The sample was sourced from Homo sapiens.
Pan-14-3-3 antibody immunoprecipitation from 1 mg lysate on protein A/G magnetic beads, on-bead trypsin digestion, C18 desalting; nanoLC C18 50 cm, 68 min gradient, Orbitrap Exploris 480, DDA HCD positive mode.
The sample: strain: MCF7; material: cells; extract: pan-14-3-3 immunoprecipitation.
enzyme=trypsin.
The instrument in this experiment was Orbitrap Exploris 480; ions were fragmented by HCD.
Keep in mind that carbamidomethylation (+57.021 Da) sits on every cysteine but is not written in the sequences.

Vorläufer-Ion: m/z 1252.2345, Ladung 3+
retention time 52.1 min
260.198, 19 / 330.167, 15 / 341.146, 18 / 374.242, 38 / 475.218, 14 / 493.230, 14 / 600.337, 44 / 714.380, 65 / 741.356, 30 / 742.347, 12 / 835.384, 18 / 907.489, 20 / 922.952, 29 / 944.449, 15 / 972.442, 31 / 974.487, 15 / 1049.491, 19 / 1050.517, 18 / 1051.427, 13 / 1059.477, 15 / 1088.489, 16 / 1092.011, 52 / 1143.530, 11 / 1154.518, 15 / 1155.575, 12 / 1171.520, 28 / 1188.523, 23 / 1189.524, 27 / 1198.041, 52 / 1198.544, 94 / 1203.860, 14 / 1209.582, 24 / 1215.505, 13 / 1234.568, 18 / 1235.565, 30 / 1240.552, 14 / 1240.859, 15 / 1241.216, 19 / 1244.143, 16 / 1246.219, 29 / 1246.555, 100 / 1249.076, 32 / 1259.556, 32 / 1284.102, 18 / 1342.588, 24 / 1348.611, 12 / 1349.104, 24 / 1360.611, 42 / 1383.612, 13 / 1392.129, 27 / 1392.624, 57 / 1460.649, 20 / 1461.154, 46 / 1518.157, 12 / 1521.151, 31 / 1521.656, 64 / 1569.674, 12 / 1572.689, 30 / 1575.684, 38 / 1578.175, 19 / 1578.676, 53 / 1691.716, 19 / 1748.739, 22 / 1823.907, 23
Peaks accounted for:
  260.198 y2 +LK
  374.242 y3 +N
  600.337 y5 +PE
  714.380 y6 +N
  1049.491 y9 +GYD
  741.356 y12^2 +RFE
  1092.011 y20^2
  1198.041 y22^2 +PD
  1284.102 y24^2 +AT
  1348.611 y25^2 +E
  1392.129 y26^2 +S
  1460.649 y27^2 +H
  1518.157 y28^2 +D
  1171.520 y32^3
  330.167 b3 +IES
  493.230 b4 +Y
  835.384 b7 +LND
  972.442 b8 +H
  1059.477 b9 +S
  1188.523 b10 +E
  1259.556 b11 +A
  1360.611 b12 +T
  1572.689 b14 +PD
  1521.151 b28^2
  1578.175 b29^2 +N
  1189.524 y22-NH3^2
  1383.612 y26-NH3^2
  475.218 b4-H2O
  1342.588 b12-H2O
  1569.674 b29-NH3^2
  944.449 a8
  1246.219 p-H2O^3
  1246.555 p-NH3^3
  341.146 internal NPE
  1198.544 y22^2 M+1
  1349.104 y25^2 M+1
  1392.624 y26^2 M+1
  1461.154 y27^2 M+1
  1521.656 b28^2 M+1
  1578.676 b29^2 M+1
Sequence: IESYLNDHSEATPDSNGSALGDRFEGYDNPENLK
How sure: very likely
Modified residues: none
Elemental formula: C159H236N44O62
Precursor error: +4.0 ppm
Intensity explained: 74%
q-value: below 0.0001
Protein match: Protein FAM83B (FAM83B, Q5T0W9)
Protein's organism: Homo sapiens